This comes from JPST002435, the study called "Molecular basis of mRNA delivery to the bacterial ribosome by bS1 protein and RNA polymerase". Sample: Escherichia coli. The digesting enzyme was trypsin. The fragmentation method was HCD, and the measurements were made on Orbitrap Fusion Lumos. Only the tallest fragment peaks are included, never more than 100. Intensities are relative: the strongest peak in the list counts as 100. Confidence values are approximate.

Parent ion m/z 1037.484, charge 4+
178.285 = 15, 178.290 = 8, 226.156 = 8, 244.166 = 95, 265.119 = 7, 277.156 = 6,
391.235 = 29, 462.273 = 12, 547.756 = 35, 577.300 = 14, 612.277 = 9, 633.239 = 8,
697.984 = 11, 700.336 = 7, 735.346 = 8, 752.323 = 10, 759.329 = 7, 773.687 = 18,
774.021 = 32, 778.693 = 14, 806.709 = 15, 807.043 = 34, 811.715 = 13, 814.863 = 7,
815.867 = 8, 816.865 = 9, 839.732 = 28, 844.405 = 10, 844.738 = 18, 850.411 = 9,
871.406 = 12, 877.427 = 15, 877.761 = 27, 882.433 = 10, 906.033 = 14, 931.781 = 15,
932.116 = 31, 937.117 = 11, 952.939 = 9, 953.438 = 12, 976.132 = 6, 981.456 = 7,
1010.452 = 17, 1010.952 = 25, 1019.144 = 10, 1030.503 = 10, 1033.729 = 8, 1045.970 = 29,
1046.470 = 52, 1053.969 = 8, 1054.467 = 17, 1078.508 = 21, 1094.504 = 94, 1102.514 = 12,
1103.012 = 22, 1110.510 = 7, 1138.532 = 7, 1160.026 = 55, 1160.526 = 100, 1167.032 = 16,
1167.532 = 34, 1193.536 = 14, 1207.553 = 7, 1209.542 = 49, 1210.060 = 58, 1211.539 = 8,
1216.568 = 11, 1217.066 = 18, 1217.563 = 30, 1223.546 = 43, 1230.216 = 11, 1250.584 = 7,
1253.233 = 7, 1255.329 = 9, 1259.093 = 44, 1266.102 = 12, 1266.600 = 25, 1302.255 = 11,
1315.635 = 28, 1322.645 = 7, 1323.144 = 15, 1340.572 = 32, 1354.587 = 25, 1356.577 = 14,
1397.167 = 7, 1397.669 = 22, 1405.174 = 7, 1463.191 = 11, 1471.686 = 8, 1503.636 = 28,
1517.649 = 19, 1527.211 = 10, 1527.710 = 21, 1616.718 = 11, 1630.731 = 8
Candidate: no peptide assigned
Observed mass: 4145.907 Da